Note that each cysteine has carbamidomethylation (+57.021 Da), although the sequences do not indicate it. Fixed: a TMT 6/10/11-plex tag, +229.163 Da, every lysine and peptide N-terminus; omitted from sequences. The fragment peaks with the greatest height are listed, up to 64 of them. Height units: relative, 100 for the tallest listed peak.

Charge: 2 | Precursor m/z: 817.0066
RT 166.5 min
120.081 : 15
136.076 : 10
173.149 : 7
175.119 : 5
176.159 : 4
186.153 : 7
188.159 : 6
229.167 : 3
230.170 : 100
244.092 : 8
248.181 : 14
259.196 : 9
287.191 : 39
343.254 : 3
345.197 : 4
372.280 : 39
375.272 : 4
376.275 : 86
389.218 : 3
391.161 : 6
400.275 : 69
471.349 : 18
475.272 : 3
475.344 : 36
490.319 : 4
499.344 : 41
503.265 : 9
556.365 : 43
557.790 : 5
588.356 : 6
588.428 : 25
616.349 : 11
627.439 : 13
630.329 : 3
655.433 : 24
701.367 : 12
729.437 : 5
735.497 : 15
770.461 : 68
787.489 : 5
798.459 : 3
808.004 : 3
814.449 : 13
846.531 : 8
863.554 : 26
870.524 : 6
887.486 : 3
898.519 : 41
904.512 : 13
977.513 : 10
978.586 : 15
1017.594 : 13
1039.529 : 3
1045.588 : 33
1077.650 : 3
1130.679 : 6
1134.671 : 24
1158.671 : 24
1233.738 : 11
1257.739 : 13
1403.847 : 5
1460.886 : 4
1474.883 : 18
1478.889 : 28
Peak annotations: y1 = 376.275, y2 = 475.344, y3 = 588.428, y4 = 735.497, y5 = 863.554, y6 = 978.586, y7 = 1077.650, y8 = 1134.671, y9 = 1233.738, b1 = 287.191, b2 = 400.275, b3 = 499.344, b4 = 556.365, b5 = 655.433, b6 = 770.461, b7 = 898.519, b8 = 1045.588, b9 = 1158.671, b10 = 1257.739, y5-NH3 = 846.531, a1 = 259.196, a2 = 372.280, a3 = 471.349, a5 = 627.439, a7 = 870.524, a8 = 1017.594, a9 = 1130.679, parent-H2O^2+ = 808.004, DQ internal = 244.092, QFL internal = 389.218, DQF internal = 391.161, F immonium = 120.081, whole tag = 230.170
Peptide matches:
* GLVGVDQFLVK	99%
Precursor error: -1.8 ppm; Intensity explained: 79%; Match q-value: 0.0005; Protein match: Elongation factor 2 (EEF2, P13639); Protein's organism: Homo sapiens; Neutral mass: 1631.999 Da

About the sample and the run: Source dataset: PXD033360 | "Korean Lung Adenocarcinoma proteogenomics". Sample origin: Homo sapiens. Sample conditions: material: lung tissue; clinical group: never-smoker lung adenocarcinoma without EGFR or ALK alteration; extract: tryptic peptides, high-pH reversed-phase fraction, global proteome; fraction: 21. The enzyme used for digestion was trypsin. Instrument: Q Exactive (fragmentation by HCD).